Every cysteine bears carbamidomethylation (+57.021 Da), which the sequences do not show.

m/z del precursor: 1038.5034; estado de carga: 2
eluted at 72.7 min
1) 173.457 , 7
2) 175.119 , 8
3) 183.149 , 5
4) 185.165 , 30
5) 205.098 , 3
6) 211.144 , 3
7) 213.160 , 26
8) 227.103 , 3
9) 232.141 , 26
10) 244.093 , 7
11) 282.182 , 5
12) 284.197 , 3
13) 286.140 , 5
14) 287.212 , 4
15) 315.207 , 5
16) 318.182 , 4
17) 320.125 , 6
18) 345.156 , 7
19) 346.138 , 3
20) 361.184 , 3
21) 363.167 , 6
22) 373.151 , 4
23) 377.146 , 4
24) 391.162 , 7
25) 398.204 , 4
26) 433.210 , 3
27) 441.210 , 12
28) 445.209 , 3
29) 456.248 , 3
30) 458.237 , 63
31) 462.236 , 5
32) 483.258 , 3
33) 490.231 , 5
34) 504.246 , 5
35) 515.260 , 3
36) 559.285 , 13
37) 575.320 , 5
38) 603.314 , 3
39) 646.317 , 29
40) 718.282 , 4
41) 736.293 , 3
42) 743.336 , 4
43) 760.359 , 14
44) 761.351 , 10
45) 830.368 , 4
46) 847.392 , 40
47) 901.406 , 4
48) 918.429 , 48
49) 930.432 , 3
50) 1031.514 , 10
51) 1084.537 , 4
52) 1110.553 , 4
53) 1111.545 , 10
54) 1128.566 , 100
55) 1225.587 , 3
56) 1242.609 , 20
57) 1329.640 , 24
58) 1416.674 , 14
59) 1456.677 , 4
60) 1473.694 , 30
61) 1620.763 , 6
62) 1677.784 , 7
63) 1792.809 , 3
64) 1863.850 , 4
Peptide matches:
#1 IVAN(deam)GFGSSNPIASNSTPEGR - 99%
Modifications: deamidation on N4
Elemental formula: C87H138N26O33
Calculated monoisotopic mass: 2074.9920 Da
Precursor mass error: +0.1 ppm
Bonds covered: 19 of 20
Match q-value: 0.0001
Protein's organism: Fusobacterium nucleatum
Neutral mass: 2074.992 Da
Order not fixed by the main ion series: I1-V2
Annotated peaks: 175.119 (y1); 183.149 (internal-PI-CO); 185.165 (a2); 205.098 (internal-GF); 211.144 (internal-PI); 213.160 (b2); 227.103 (internal-PE); 232.141 (y2); 244.093 (internal-AN(deam)G); 282.182 (internal-PIA); 284.197 (b3); 286.140 (internal-VAN(deam)); 320.125 (internal-N(deam)GF); 346.138 (internal-GSSN); 361.184 (y3); 377.146 (internal-N(deam)GFG); 391.162 (internal-AN(deam)GF); 441.210 (y4-NH3); 456.248 (b5); 458.237 (y4); 483.258 (internal-PIASN); 559.285 (y5); 575.320 (a6); 603.314 (b6); 646.317 (y6); 743.336 (y7-NH3); 760.359 (y7); 830.368 (y8-NH3); 847.392 (y8); 901.406 (y9-NH3); 918.429 (y9); 930.432 (b10-H2O); 1031.514 (y10); 1110.553 (y11-H2O); 1111.545 (y11-NH3); 1128.566 (y11); 1225.587 (y12-NH3); 1242.609 (y12); 1329.640 (y13); 1416.674 (y14); 1456.677 (y15-NH3); 1473.694 (y15); 1620.763 (y16); 1677.784 (y17); 1792.809 (y18); 1863.850 (y19)

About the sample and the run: The sample is from Fusobacterium nucleatum subsp. nucleatum ATCC 23726. Recorded for this sample: strain: ATCC 23726; material: cells; genome: NZ_CP028109.1. Digest: trypsin. How were the spectra acquired? On Orbitrap Fusion, using HCD.